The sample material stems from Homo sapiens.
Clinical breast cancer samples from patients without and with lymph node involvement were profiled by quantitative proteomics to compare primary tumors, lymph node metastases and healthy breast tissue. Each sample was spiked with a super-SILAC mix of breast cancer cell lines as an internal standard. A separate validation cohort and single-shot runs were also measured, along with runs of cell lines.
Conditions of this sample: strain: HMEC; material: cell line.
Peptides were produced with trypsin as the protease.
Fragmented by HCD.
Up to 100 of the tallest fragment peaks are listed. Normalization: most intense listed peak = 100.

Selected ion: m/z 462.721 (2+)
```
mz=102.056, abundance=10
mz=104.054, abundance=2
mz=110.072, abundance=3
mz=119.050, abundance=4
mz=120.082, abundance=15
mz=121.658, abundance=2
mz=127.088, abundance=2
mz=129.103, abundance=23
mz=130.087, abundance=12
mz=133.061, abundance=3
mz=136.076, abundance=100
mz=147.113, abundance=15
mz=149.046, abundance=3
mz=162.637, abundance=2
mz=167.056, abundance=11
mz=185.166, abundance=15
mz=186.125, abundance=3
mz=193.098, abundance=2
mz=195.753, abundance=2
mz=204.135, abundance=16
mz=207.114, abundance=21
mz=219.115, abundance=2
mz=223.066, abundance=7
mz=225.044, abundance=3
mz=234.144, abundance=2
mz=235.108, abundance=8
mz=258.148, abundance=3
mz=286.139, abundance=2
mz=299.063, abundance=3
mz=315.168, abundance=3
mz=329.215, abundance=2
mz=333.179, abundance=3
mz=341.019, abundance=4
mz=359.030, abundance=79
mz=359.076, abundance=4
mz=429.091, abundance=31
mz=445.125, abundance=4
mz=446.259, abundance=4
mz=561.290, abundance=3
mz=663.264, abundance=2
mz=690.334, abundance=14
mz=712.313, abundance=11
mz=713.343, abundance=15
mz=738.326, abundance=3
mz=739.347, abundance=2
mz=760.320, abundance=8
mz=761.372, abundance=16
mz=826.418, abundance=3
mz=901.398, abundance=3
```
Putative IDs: {"YAEDIEGK": "high"}
Molecular formula: C40H61N9O16
Calculated monoisotopic mass: 923.4236 Da
Bond coverage: 7 of 7
From protein: Chromodomain-helicase-DNA-binding protein 9 (CHD9, Q3L8U1)
Residues: 645-652
What each peak is: 102.056 = E immonium, 129.103 = y1-H2O, 130.087 = y1-NH3, 136.076 = Y immonium, 147.113 = y1, 186.125 = y2-H2O, 204.135 = y2, 207.114 = a2, 235.108 = b2, 315.168 = y3-H2O, 333.179 = y3, 446.259 = y4, 561.290 = y5, 690.334 = y6, 760.320 = b7-H2O, 761.372 = y7